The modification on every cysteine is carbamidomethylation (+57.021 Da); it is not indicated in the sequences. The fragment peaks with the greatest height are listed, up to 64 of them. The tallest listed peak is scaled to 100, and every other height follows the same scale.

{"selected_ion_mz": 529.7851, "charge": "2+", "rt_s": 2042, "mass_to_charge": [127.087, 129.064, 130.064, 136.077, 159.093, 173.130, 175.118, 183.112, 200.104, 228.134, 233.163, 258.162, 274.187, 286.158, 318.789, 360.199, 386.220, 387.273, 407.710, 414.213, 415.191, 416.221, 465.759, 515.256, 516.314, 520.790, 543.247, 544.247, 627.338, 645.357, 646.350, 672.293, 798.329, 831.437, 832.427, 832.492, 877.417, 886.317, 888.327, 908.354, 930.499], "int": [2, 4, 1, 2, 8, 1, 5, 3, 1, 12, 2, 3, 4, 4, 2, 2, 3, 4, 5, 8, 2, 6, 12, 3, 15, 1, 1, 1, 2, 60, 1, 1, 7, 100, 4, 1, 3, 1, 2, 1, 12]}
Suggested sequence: GAVWEEIVR, probability 99%
Monoisotopic mass: 1057.5556 Da
Share of listed intensity explained: 85%
Bond coverage: 7 of 8
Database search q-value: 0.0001
Peak identities:
* 831.437 = y6
* 645.357 = y5
* 516.314 = y4
* 465.759 = y7(2+)
* 228.134 = b3
* 930.499 = y7
* 414.213 = b4
* 159.093 = Imm-W
* 416.221 = y6(2+)
* 175.118 = y1
* 407.710 = y6-NH3(2+)
* 387.273 = y3
* 129.064 = b2
* 274.187 = y2
* 386.220 = a4
* 515.256 = a5
* 627.338 = y5-H2O
* 520.790 = prec-H2O(2+)
* 543.247 = b5
* 672.293 = b6

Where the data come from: Organism of origin: Actinidia chinensis. Experimental condition: material: extracellular vesicles from pollen; treatment: germinated pollen; medium: germination medium (10% sucrose, boric acid, calcium nitrate). Protease for the digest: trypsin. Data were collected on TripleTOF 6600.